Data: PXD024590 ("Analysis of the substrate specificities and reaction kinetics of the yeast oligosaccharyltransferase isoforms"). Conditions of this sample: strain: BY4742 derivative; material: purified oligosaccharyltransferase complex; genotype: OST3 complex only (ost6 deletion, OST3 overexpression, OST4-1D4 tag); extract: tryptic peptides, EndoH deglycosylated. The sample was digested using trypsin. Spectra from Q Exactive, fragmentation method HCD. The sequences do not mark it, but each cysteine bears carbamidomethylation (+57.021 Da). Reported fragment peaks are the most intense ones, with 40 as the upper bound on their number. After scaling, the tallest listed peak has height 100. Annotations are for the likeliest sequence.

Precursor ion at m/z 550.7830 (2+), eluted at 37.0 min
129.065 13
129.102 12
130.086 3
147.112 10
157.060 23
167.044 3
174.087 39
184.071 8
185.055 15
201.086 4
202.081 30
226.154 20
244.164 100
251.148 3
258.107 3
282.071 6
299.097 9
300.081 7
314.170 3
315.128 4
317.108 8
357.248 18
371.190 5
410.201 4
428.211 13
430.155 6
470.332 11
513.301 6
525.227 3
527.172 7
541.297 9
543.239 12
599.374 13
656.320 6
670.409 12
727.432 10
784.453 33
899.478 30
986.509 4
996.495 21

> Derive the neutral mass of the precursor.
The neutral mass is 1099.551 Da, from (m/z − 1.00728) × 2.

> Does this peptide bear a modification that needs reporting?
Yes, record deamidation on N3.

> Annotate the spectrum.
y1 = 147.11, y2 = 244.16, y3 = 357.25, y4 = 470.33, y5 = 599.37, y6 = 670.41, y7 = 727.43, y8 = 784.45, y9 = 899.48, y10 = 986.51, b2 = 202.08, b3 = 317.11, y1-H2O = 129.10, y1-NH3 = 130.09, y2-H2O = 226.15, b2-H2O = 184.07, b2-NH3 = 185.06, b3-H2O = 299.10, b3-NH3 = 300.08, a2 = 174.09, int GA = 129.07, int AE = 201.09, int GAE = 258.11, int AEL = 314.17, int GGAE = 315.13, int GAEL = 371.19

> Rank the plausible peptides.
NSN[+0.9840]GGAELLPK 99%

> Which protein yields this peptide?
Phosphatidylethanolamine N-methyltransferase (CHO2, P05374), residues 618 to 628.

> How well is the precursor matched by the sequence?
Error +0.4 ppm vs. calculated m/z 550.7828.